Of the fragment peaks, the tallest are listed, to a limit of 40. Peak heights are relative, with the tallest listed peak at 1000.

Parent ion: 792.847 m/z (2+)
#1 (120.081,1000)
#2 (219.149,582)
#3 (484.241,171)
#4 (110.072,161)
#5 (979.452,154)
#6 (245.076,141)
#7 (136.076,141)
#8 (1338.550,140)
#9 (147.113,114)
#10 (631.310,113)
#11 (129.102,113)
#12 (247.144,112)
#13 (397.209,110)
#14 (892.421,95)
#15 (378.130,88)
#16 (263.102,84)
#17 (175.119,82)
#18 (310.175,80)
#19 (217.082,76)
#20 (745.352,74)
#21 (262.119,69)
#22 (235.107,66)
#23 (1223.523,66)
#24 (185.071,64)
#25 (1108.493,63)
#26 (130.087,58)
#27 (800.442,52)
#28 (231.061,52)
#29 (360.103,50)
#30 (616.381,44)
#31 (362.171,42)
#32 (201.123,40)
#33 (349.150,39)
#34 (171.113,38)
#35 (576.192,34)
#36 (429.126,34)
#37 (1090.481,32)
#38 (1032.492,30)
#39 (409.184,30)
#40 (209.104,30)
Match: VFDDESFNFSSYK
Match confidence: confident
Modifications: none; Formula: C73H97N15O25; Calculated mass: 1583.6780 Da; Intensity explained: 87%; Bond coverage: 11 of 12; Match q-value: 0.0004; Observed mass: 1583.679 Da; Stretches of unproven order: V1-F2
Labelled peaks: 120.081 Imm-F; 219.149 a2; 484.241 y4; 979.452 y8; 245.076 internal DE; 136.076 Imm-Y; 1338.550 y11; 147.113 y1; 631.310 y5; 129.102 y1-H2O; 247.144 b2; 397.209 y3; 892.421 y7; 378.130 internal FDD; 263.102 internal FD; 310.175 y2; 217.082 internal ES; 745.352 y6; 262.119 internal FN; 235.107 internal SF; 1223.523 y10; 1108.493 y9; 130.087 y1-NH3; 231.061 internal DD; 360.103 internal DDE; 362.171 b3; 349.150 internal SFN; 1090.481 y9-H2O; 409.184 internal FNF

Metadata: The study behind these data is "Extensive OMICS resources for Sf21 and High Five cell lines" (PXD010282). Species listed for the study: Spodoptera frugiperda and Trichoplusia ni. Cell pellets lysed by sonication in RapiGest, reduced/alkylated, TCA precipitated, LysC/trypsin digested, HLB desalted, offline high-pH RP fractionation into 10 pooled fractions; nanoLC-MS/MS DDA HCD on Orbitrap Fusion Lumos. Recorded for this sample: strain: Sf21; material: cells; extract: tryptic peptides, high pH reversed-phase prefractionated; method: MaxQuant Andromeda peak list, HCD FTMS. Protease: trypsin. Fragments with a clear isotope pattern were recalculated as singly charged ions.